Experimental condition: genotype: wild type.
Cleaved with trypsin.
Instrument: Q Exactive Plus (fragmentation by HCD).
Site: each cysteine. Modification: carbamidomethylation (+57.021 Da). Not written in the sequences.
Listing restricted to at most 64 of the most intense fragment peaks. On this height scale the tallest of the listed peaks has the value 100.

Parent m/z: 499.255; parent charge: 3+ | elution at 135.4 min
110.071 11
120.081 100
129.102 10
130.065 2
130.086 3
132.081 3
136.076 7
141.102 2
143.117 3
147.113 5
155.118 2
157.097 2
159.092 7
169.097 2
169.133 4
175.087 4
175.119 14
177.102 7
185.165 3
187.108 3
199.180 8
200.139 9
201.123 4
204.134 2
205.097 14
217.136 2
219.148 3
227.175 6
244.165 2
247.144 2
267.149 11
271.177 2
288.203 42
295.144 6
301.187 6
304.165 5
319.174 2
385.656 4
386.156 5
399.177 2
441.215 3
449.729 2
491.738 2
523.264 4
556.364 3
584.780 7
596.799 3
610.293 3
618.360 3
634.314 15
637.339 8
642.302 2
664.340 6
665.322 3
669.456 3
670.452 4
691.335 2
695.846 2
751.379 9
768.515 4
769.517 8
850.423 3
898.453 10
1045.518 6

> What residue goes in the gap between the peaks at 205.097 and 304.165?
Gap 99.068: valine (V), residue mass 99.068.

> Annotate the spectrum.
y1 +R (175.119) | y2 +L (288.203) | y5 +HPD (637.339) | y5 2+ (319.174) | y6 +N (751.379) | y7 +F (898.453) | y7 2+ (449.729) | y8 +F (1045.518) | y8 2+ (523.264) | y9 2+ +F (596.799) | b2 +FG (205.097) | b3 +V (304.165) | y2-NH3 (271.177) | y7-NH3 2+ (441.215) | a2 (177.102) | int(GV-CO) (129.102) | int(GV) (157.097) | int(VF-CO) (219.148) | int(VF) (247.144) | int(FF-CO) (267.149) | int(FF) (295.144) | int(FNH) (399.177) | imm. H (110.071) | imm. F (120.081)

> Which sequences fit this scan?
FGVFFFNHPDLR
Conf.: secure